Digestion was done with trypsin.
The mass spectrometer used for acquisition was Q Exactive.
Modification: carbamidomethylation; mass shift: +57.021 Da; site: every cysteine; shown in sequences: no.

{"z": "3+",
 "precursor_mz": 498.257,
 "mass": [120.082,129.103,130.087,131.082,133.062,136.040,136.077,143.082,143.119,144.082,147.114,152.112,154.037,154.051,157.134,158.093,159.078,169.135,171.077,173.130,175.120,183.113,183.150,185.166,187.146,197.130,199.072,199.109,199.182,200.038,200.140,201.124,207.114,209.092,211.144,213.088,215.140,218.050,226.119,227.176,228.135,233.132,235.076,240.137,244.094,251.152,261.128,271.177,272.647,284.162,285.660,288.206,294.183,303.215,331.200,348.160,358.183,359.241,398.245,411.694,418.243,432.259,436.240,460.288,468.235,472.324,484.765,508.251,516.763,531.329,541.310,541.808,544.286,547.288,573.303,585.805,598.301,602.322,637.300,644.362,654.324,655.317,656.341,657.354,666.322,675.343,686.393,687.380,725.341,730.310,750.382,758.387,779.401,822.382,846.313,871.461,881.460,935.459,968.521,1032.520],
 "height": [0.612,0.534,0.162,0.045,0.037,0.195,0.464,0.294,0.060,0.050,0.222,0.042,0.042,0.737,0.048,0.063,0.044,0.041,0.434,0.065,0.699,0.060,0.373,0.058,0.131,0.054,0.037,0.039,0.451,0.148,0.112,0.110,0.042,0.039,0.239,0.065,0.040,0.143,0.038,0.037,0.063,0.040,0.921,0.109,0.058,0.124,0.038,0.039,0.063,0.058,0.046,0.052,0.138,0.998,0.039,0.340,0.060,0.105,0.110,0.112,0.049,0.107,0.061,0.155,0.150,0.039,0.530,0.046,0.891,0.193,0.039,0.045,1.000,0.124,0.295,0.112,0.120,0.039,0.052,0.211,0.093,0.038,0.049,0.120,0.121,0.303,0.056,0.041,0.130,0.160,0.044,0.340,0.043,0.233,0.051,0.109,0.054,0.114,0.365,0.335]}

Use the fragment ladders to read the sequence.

The uncharged mass of the precursor at m/z 498.257 (3+) is 1491.749 Da.

Series: y; read from: C-terminus; start: water plus a proton (19.018):
y1 175.120: +156.102 = R
y2 303.215: +128.095 = K
y3 418.243: +115.028 = D
y4 547.288: +129.045 = E
y5 675.343: +128.055 = Q
y6 822.382: +147.039 = M(+15.99)
y7 935.459: +113.077 = L/I
y8 1032.520: +97.061 = P
From the last y ion to the whole peptide (MH+): 460.24 = a stretch that the mass alone does not identify

Starting from a proton (1.007), the b series reads from the N-terminus:
b2 235.076: +234.069 = a gap that fits M(+15.99) + S (order open)
b3 348.160: +113.084 = L/I

Between the cleavages of b 348.160 and y 1032.520, by the precursor mass: 113.08 = L/I

From these steps alone: <234.069>LLPLM[Oxidation]QEDKR. Mass does not tell L from I, so L stands for either.

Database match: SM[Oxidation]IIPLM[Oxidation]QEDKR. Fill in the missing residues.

234.069: SM[Oxidation], 234.067 by calculation
Its calculated mass is 1491.743 Da, and the precursor gives 1491.749.

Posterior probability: 99%
Fragment annotation: {"152.112": "y2++", "158.093": "y1-NH3", "171.077": "b2-CH4SO", "175.120": "y1", "235.076": "b2", "284.162": "b3-CH4SO", "303.215": "y2", "348.160": "b3", "358.183": "int(PLM[Oxidation])", "411.694": "y6++", "418.243": "y3", "436.240": "y7-CH4SO++", "468.235": "y7++", "484.765": "y8-CH4SO++", "508.251": "y8-NH3++", "516.763": "y8++", "541.310": "y9-CH4SO++", "541.808": "y9-CH4SO++ 13C", "547.288": "y4", "573.303": "y9++", "675.343": "y5", "730.310": "int(PLM[Oxidation]QED)", "758.387": "y6-CH4SO", "822.382": "y6", "871.461": "y7-CH4SO", "935.459": "y7", "968.521": "y8-CH4SO", "1032.520": "y8"}